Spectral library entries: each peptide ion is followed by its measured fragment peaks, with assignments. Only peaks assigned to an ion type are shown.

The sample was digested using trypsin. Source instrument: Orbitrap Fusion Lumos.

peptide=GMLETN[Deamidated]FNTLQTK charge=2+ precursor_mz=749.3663
129.102:100 y1-H2O
147.112:69 y1
1067.548:68 y9
189.068:45 b2
1196.585:39 y10
161.074:36 a2
130.085:29 y1-NH3
966.497:28 y8
851.451:26 y7
704.395:25 y6
1178.563:24 y10-H2O
302.154:23 b3
489.303:20 y4
359.194:19 y3-NH3
590.350:18 y5
Match confidence: 0.98